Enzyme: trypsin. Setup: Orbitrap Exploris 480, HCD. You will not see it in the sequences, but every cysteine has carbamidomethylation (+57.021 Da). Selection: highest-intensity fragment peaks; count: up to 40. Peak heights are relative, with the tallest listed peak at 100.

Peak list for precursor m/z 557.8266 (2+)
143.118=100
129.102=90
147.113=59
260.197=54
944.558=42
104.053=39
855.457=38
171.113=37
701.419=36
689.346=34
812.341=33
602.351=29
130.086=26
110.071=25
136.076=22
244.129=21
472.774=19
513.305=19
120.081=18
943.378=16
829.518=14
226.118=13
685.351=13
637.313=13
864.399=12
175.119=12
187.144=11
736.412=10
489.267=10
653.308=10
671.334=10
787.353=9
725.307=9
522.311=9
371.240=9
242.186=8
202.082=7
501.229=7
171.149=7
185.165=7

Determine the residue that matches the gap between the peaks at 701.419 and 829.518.
Peak-to-peak difference 128.099; matches lysine (K), residue mass 128.095.

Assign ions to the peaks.
m/z 147.113: y1 +K
m/z 260.197: y2 +I
m/z 489.267: y4 +ND
m/z 602.351: y5 +L
m/z 701.419: y6 +V
m/z 829.518: y7 +K
m/z 472.774: y8^2 +D
m/z 522.311: y9^2 +V
m/z 171.113: b2 +AV
m/z 513.305: b5 +DKV
m/z 855.457: b8 +LND
m/z 129.102: y1-18
m/z 130.086: y1-17
m/z 242.186: y2-18
m/z 143.118: a2
m/z 244.129: int(DK)

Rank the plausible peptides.
AVDKVLNDIK
Confidence: 99%

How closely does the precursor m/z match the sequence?
Calc. m/z 557.8270, error -0.7 ppm.

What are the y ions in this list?
y1, y2, y4, y5, y6, y7, y8 and y9.

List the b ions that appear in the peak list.
b2, b5 and b8.